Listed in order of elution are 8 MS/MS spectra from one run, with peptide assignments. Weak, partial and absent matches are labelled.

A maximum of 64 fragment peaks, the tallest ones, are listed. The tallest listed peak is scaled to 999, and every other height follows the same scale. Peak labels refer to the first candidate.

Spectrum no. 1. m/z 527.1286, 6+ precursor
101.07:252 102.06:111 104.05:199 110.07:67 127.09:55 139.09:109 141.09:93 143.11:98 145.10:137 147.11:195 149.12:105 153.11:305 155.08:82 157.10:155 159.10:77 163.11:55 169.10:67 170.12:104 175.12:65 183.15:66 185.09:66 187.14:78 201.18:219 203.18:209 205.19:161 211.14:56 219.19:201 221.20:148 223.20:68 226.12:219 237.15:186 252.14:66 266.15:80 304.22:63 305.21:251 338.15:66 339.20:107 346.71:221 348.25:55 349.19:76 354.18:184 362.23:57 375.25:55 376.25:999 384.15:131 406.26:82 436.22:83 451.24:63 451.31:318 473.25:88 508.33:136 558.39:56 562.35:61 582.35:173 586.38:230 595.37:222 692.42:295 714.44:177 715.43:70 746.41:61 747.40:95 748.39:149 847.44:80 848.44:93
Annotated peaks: {"451.31": "y1", "508.33": "y2", "595.37": "y3", "692.42": "y4", "346.71": "y4++", "376.25": "b1", "586.38": "b3", "714.44": "b4", "348.25": "a1", "558.39": "a3", "266.15": "internal PPA", "101.07": "Q immonium", "102.06": "E immonium"}
Possible peptides:
1. (itraq8)-APLQPQQPPATSPGGGDEK(itraq8)PSGK(itraq8) with an M+1 precursor (fairly high, 85%)
Modifications: an iTRAQ 8-plex tag on the N-terminus, an iTRAQ 8-plex tag on K19 and an iTRAQ 8-plex tag on K23 | Monoisotopic mass: 3155.7343 Da | Matched intensity: 35% | Bonds covered: 7 of 22 | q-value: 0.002 | Species: Capra hircus

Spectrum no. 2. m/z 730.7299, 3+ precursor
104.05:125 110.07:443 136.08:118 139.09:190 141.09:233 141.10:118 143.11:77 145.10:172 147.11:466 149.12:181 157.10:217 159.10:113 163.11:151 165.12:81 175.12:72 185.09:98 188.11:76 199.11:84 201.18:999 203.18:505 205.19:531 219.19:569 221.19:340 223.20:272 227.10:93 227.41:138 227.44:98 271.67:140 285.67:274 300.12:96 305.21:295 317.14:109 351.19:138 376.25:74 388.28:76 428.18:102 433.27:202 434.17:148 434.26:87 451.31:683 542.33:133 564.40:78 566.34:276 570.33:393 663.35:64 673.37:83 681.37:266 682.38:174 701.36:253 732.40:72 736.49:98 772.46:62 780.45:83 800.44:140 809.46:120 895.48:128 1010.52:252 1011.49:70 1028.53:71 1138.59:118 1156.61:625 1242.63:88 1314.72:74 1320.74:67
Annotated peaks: {"451.31": "y1", "564.40": "y2", "736.49": "y4", "376.25": "b1", "433.27": "b2", "570.33": "b3", "285.67": "b3++", "701.36": "b4", "351.19": "b4++", "800.44": "b5", "542.33": "a3", "673.37": "a4", "300.12": "internal PSD", "428.18": "internal PSDQ", "104.05": "M immonium", "110.07": "H immonium"}
Possible peptides:
1. (itraq8)-AGHMVPSDQPETALK(itraq8) with an M+1 precursor (high, 98%)
Modifications: an iTRAQ 8-plex tag on the N-terminus and an iTRAQ 8-plex tag on K15 | Monoisotopic mass: 2188.1772 Da | Matched intensity: 26% | Bonds covered: 8 of 14 | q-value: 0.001

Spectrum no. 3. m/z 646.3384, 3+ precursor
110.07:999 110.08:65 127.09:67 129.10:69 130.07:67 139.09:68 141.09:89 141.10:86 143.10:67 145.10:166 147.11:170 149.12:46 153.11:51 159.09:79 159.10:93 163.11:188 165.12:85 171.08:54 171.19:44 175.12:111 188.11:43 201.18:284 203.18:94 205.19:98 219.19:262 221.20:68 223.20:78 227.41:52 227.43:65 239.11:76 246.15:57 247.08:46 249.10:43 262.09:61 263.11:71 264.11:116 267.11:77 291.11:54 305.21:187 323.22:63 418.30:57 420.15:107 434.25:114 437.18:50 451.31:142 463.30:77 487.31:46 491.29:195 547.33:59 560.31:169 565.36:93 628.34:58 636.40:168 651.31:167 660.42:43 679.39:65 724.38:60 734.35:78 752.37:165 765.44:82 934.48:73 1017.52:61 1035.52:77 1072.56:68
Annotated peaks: {"451.31": "y1", "565.36": "y2", "636.40": "y3", "765.44": "y4", "1072.56": "y7", "491.29": "b1", "651.31": "b2", "752.37": "b3", "934.48": "b5", "1035.52": "b6", "734.35": "b3-H2O", "1017.52": "b6-H2O", "463.30": "a1", "724.38": "a3", "110.07": "H immonium", "159.09": "W immonium", "305.21": "tag ion"}
Possible peptides:
1. (itraq8)-WC(cam)TIS(-h2o)THEANK(itraq8) (low, 45%)
2. (itraq8)-WC(cam)TIST(-h2o)HEANK(itraq8) (low, 40%)
Localization is not certain.

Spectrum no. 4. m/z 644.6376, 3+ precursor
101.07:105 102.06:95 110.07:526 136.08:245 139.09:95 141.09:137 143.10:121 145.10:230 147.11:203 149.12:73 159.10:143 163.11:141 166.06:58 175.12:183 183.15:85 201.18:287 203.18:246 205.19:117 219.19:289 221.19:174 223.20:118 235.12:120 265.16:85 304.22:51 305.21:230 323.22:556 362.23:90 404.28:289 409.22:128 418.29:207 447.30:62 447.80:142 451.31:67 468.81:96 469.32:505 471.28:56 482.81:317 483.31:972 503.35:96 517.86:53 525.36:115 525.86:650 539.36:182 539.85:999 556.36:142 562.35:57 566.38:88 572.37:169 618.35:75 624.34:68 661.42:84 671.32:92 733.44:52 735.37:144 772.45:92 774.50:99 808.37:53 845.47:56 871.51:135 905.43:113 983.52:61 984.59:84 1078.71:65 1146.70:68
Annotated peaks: {"175.12": "y1", "409.22": "y3", "671.32": "y5", "808.37": "y6", "905.43": "y7", "362.23": "b1", "735.37": "b5", "101.07": "Q immonium", "102.06": "E immonium", "110.07": "H immonium", "136.08": "Y immonium"}
Possible peptides:
1. (itraq8)-GMGGQYEPHFDFSR (medium, 75%)

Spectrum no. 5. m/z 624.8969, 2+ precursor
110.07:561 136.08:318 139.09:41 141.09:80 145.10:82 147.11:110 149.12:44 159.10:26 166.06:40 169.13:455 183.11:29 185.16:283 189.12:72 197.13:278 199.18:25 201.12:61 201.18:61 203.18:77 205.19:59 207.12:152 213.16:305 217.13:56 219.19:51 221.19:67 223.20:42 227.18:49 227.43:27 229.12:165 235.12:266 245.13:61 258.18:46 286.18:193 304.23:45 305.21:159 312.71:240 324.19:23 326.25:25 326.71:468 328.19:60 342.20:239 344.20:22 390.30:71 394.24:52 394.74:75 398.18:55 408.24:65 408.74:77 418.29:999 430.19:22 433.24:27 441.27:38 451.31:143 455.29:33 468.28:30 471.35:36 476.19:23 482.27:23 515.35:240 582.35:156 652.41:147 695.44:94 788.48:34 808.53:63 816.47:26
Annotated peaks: {"451.31": "y1", "582.35": "y2", "695.44": "y3", "808.53": "y4", "213.16": "b2", "342.20": "b3", "441.27": "b4", "324.19": "b3-H2O", "185.16": "a2"}
Possible peptides:
1. IVEVLLMK(itraq8) (high, 99%)
Modifications: an iTRAQ 8-plex tag on K8 | Monoisotopic mass: 1247.7830 Da | Precursor error: -3.0 ppm | Matched intensity: 17% | Bonds covered: 6 of 7 | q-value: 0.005 | Species: Capra hircus

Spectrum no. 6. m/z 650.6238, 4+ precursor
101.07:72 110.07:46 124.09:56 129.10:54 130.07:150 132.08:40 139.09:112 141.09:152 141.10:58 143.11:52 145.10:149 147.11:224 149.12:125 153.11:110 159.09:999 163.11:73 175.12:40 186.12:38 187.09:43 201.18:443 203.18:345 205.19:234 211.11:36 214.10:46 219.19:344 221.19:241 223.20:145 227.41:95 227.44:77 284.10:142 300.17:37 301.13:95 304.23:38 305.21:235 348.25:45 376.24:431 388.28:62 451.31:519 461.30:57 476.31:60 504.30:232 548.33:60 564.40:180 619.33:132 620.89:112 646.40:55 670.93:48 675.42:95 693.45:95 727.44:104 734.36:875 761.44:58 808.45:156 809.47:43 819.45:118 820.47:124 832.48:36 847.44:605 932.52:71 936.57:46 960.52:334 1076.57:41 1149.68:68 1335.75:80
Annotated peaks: {"451.31": "y1", "564.40": "y2", "693.45": "y3", "808.45": "y4", "620.89": "y5++", "727.44": "y7++", "820.47": "y8++", "376.24": "b1", "504.30": "b2", "619.33": "b3", "734.36": "b4", "847.44": "b5", "960.52": "b6", "675.42": "y3-H2O", "348.25": "a1", "476.31": "a2", "819.45": "a5", "932.52": "a6", "300.17": "internal IW", "301.13": "internal WN", "548.33": "internal K(itraq8)D", "761.44": "internal NVK(itraq8)D", "101.07": "Q immonium", "159.09": "W immonium"}
Possible peptides:
1. (itraq8)-AQN(deam)DLIWNVK(itraq8)DELK(itraq8) (high, 99%)
Modifications: an iTRAQ 8-plex tag on the N-terminus, deamidation on N3, an iTRAQ 8-plex tag on K10 and an iTRAQ 8-plex tag on K14 | Monoisotopic mass: 2598.4785 Da | Precursor error: -4.8 ppm | Matched intensity: 56% | Bonds covered: 12 of 13 | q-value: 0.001

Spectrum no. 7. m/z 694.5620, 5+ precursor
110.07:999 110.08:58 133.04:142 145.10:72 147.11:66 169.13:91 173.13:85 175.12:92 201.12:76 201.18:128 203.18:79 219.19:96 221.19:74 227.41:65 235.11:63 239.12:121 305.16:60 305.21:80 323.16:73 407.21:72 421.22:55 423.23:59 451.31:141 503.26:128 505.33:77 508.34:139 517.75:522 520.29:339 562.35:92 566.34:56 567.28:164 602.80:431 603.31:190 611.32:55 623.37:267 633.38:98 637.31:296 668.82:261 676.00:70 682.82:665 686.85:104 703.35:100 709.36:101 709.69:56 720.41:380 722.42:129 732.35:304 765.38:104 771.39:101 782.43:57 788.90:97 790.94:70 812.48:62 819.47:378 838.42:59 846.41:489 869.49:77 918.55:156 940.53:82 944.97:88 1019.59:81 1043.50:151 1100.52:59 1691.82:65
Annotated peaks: {"175.12": "y1", "423.23": "y3", "520.29": "y4", "633.38": "y5", "720.41": "y6", "819.47": "y7", "918.55": "y8", "1019.59": "y9", "790.94": "y14++", "517.75": "b6++", "567.28": "b7++", "602.80": "b8++", "682.82": "b9++", "732.35": "b10++", "788.90": "b11++", "1691.82": "b12", "846.41": "b12++", "709.36": "b16+++", "771.39": "b18+++", "305.16": "y2-NH3", "503.26": "y4-NH3", "782.43": "y14-NH3++", "173.13": "internal TV-CO", "201.12": "internal TV", "239.12": "internal HT", "110.07": "H immonium", "133.04": "C(cam) immonium", "305.21": "tag ion"}
Possible peptides:
1. (itraq8)-SC(cam)RPNDVAC(cam)VLDPVHTVSHTVVSLPTFR with an M+1 precursor (high, 99%)
Modifications: an iTRAQ 8-plex tag on the N-terminus, carbamidomethylation on C2 and carbamidomethylation on C9 | Monoisotopic mass: 3466.7756 Da | Matched intensity: 63% | Bonds covered: 18 of 27 | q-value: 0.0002

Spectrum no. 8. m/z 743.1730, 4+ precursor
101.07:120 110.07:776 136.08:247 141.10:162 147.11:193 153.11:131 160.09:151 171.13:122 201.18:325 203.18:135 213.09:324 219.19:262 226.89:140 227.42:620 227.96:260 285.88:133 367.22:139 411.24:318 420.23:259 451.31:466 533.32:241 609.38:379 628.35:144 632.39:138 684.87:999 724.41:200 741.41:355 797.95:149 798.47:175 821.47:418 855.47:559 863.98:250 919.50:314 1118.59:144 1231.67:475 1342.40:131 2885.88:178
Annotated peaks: {"451.31": "y1", "609.38": "y3", "724.41": "y4", "821.47": "y5", "411.24": "y5++", "420.23": "b1", "533.32": "b2", "632.39": "b3", "1118.59": "b8", "1231.67": "b9", "684.87": "b10++", "741.41": "b11++", "797.95": "b12++", "855.47": "b13++", "919.50": "b14++", "213.09": "internal PD", "101.07": "Q immonium", "110.07": "H immonium"}
Possible peptides:
1. (itraq8)-DIVTNN(deam)GVIHLIDQVLVPDSAK(itraq8) (fairly high, 85%)
2. (itraq8)-DIVTN(deam)NGVIHLIDQVLVPDSAK(itraq8) (very low, 15%)
Localization is not certain.
Modifications: an iTRAQ 8-plex tag on the N-terminus, deamidation on N6 and an iTRAQ 8-plex tag on K22 | Monoisotopic mass: 2968.6695 Da | Precursor error: -2.2 ppm | Matched intensity: 63% | Bonds covered: 14 of 21

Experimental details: The sample is from Capra hircus. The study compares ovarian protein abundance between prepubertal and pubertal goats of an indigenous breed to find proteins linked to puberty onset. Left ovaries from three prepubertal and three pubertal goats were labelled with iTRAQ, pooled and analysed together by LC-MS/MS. Recorded for this sample: strain: Anhui white goat; material: ovary; itraq mix: prepubertal and pubertal ovaries. Peptides were generated by digestion with trypsin. These spectra were measured on Q Exactive HF.